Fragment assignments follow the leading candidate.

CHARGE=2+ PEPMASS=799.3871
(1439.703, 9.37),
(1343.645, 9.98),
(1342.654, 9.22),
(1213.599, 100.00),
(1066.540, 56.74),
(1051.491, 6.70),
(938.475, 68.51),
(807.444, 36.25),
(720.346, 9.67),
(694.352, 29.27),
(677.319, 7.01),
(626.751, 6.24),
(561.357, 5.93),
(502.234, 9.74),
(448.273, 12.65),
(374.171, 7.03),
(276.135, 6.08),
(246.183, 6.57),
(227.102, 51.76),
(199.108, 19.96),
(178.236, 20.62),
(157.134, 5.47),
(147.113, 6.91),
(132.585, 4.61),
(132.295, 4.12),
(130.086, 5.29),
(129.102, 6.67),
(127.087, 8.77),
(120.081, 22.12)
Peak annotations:
694.352,y5
807.444,y6
938.475,y7
1066.540,y8
1213.599,y9
1342.654,y10
1439.703,y11
720.346,y11^2
677.319,y5-NH3
199.108,internal-PE-CO
227.102,internal-PE
276.135,internal-FQ
374.171,internal-PEF
502.234,internal-PEFQ
120.081,F immonium
Proposed sequence: ASPEFQMIQEYVR
Est. probability: 0.99
Other possibilities: -
Modifications: none; Elemental formula: C71H108N18O22S; Precursor error: -0.6 ppm; Backbone bonds with an ion: 7 of 12; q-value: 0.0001; Protein: Poly [ADP-ribose] polymerase (LOC113495048, A0A7E5VMM1); Organism: Trichoplusia ni; Neutral mass: 1596.760 Da; Order not fixed by the main ion series: A1-S2, Q9-R13

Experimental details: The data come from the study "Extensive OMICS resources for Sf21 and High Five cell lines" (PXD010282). Species in the dataset: Spodoptera frugiperda and Trichoplusia ni. The sample: strain: High Five; material: cells; extract: tryptic peptides, high pH reversed-phase prefractionated; method: MaxQuant Andromeda peak list, HCD FTMS. The protease here was trypsin. Fragment m/z values are singly charged equivalents where a charge could be assigned, and as recorded otherwise.